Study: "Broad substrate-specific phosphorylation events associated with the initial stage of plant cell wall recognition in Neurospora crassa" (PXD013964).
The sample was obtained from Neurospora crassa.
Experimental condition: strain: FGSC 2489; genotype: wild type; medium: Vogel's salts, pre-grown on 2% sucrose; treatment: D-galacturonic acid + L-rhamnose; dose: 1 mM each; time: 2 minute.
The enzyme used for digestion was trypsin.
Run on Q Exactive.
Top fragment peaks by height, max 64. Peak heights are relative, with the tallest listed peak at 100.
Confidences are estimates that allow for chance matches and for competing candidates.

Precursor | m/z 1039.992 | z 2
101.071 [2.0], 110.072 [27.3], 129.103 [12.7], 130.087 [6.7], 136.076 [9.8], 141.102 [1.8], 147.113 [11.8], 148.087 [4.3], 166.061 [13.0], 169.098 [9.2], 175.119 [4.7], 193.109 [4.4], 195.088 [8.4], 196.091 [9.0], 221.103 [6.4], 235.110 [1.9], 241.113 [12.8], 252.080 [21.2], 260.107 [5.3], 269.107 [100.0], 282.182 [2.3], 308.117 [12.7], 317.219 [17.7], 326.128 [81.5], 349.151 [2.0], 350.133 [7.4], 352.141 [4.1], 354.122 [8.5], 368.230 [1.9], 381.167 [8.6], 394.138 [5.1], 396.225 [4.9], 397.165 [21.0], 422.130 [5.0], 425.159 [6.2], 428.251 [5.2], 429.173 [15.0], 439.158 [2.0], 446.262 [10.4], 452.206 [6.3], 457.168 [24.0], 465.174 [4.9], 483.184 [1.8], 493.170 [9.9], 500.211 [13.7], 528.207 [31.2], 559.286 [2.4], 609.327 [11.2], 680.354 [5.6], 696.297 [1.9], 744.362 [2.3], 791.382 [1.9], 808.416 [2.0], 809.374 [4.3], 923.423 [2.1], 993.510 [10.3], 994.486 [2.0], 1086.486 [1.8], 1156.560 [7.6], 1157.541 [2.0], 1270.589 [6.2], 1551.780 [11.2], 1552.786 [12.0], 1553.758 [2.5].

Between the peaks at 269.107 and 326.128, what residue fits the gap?
Measured gap 57.021 versus residue mass 57.021: a match to glycine (G).

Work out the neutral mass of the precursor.
From (m/z − 1.00728) × 2 we get 2077.969 Da.

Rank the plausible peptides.
MHGMAPALNYGQQAYEGLK
Chance of being right: 99%
Alternative assignments: none

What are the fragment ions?
Q immonium at 101.071, H immonium at 110.072, y1-H2O at 129.103, y1-NH3 at 130.087, Y immonium at 136.076, internal-AP-CO at 141.102, y1 at 147.113, internal-AP at 169.098, internal-HG at 195.088, internal-AY at 235.110, a2 at 241.113, internal-GMA at 260.107, b2 at 269.107, internal-PAL at 282.182, b3-H2O at 308.117, y3 at 317.219, b3 at 326.128, internal-YGQ at 349.151, internal-YEG at 350.133, internal-PALN at 396.225, internal-HGMA at 397.165, y4-H2O at 428.251, a4 at 429.173, b4-H2O at 439.158, y4 at 446.262, b4 at 457.168, a5 at 500.211, b5 at 528.207, internal-PALNY at 559.286, y5 at 609.327, y6 at 680.354, b7 at 696.297, y7 at 808.416, b8 at 809.374, b9 at 923.423, y9 at 993.510, b10 at 1086.486, y10 at 1156.560, y14 at 1551.780, y14 isotope at 1552.786

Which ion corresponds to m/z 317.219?
Peak m/z 317.219 -> y3: the last 3 residues (GLK), charge 1+.